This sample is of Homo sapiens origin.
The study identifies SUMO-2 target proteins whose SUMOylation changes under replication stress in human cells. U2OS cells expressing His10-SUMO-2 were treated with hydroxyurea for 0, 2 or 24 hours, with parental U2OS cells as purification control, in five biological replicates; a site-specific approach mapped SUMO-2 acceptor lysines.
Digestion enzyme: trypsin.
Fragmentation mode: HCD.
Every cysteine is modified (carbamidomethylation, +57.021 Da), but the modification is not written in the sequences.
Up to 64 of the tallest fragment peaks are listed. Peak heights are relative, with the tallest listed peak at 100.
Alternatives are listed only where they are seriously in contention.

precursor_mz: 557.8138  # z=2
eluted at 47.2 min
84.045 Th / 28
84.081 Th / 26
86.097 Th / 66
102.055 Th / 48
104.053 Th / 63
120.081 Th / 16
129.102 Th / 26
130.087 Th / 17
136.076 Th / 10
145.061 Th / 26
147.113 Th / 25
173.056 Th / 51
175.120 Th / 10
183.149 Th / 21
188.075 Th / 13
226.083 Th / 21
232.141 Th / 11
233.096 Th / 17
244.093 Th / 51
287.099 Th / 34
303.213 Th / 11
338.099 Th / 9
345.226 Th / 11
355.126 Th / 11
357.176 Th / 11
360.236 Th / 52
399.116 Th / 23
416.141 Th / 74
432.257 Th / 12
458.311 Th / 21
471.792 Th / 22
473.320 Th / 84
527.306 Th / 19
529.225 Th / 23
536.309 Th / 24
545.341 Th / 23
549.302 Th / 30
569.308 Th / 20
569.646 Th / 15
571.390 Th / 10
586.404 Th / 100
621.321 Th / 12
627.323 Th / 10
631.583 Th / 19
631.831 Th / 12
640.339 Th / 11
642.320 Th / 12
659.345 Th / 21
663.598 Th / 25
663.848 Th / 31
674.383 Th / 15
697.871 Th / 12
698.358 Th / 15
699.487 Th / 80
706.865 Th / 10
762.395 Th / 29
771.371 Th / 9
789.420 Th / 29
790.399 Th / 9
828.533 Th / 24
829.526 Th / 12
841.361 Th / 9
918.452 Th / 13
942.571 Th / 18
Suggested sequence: (+43.01)-ENELLLGRK 99%
Molecular formula: C47H83N15O16
Calculated monoisotopic mass: 1113.6142 Da
Error: -1.1 ppm
Protein match: AT-rich interactive domain-containing protein 4A (ARID4A, P29374)
Organism: Homo sapiens
Order not fixed by the main ion series: none
What each peak is: 147.113 y1, 303.213 y2, 360.236 y3, 473.320 y4, 586.404 y5, 699.487 y6, 828.533 y7, 942.571 y8, 471.792 y8++, 173.056 b1, 287.099 b2, 416.141 b3, 529.225 b4, 129.102 y1-H2O, 130.087 y1-NH3, 399.116 b3-NH3, 145.061 a1, 549.302 prec-NH3++, 226.083 int NE-H2O, 244.093 int NE, 357.176 int NEL, 84.045 imm. E-H2O, 84.081 imm. K-NH3, 86.097 imm. L/I, 102.055 imm. E
Probably mixed in: MEEERNIIPREEKPIEDEIERK (5+), giving 432.257 y3, 545.341 y4, 674.383 y5, 918.452 y7